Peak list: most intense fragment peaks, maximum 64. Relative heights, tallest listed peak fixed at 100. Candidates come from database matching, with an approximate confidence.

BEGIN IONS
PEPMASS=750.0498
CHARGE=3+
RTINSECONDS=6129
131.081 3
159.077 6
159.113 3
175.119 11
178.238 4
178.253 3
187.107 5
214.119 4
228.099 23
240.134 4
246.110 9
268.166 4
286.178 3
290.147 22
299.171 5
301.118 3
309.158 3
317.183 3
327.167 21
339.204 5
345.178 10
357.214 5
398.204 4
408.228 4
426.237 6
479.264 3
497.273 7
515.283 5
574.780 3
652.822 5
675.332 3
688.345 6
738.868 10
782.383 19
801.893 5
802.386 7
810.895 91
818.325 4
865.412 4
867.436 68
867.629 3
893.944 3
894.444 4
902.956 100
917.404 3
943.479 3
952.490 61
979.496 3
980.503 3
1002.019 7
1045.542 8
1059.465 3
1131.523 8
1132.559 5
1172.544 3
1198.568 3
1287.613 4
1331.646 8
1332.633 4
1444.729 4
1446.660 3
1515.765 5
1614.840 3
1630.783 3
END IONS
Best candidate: SASVVAIGSTAGVTLVC[Carbamidomethyl]NRDDR (confidence 99%)
PTMs: carbamidomethylation on C17; Chemical formula: C91H158N30O34S; Monoisotopic mass: 2247.1277 Da; Intensity explained: 84%; Protein match: Uterine Lumin Expressed/locailized (ule-3, Q18947); Species: Caenorhabditis elegans; Stretches of unproven order: S1-A2, G12-V13, T14-D20
Peak labels: 175.12 is y1 +R, 290.15 is y2 +D, 574.78 is y9(2+), 652.82 is y11(2+) +GV, 688.35 is y12(2+) +A, 738.87 is y13(2+) +T, 782.38 is y14(2+) +S, 810.90 is y15(2+) +G, 867.44 is y16(2+) +I, 902.96 is y17(2+) +A, 952.49 is y18(2+) +V, 1002.02 is y19(2+) +V, 1045.54 is y20(2+) +S, 159.08 is b2 +SA, 246.11 is b3 +S, 345.18 is b4 +V, 515.28 is b6 +VA, 818.33 is y6-17, 1131.52 is y9-17, 1287.61 is y11-17, 801.89 is y15-18(2+), 802.39 is y15-17(2+), 893.94 is y17-18(2+), 894.44 is y17-17(2+), 943.48 is y18-18(2+), 228.10 is b3-18, 327.17 is b4-18, 426.24 is b5-18, 497.27 is b6-18, 131.08 is a2, 317.18 is a4, 159.11 is SV-28 internal, 187.11 is SV internal, 268.17 is SVV-18 internal, 286.18 is SVV internal, 357.21 is ASVV internal

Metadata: Derived from Caenorhabditis elegans. Recorded for this sample: material: whole body; genotype: wild type; treatment: Escherichia coli OP50 (control); time: 12 h post L4 (young adult); medium: peptone-free medium plates. The digest was prepared with trypsin. Acquisition details: instrument Orbitrap Fusion Lumos, fragmentation HCD.